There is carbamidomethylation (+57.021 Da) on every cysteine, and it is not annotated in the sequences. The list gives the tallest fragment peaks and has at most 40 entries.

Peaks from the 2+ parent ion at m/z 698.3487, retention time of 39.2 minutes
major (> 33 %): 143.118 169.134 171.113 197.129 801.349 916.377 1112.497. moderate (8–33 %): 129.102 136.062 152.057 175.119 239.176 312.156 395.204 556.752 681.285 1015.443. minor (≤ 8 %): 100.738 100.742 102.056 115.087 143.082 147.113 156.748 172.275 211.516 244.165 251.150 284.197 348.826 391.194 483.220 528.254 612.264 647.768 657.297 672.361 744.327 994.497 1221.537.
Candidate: VALPVDGSEHSER 0.99
Elemental formula: C58H94N18O22
Calculated mass: 1394.6790 Da
Precursor error: +2.7 ppm
Share of listed intensity explained: 74%
Bond coverage: 10 of 12
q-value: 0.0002
Neutral mass: 1394.683 Da
Fragment ions: y1 175.12 | y3 391.19 | y4 528.25 | y5 657.30 | y6 744.33 | y7 801.35 | y8 916.38 | y9 1015.44 | y10 1112.50 | y10(2+) 556.75 | b2 171.11 | b3 284.20 | a2 143.12 | internal PV-CO 169.13 | internal PV 197.13 | internal PVD 312.16 | immonium E 102.06

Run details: The protease here was trypsin. The mass spectrometer was Q Exactive.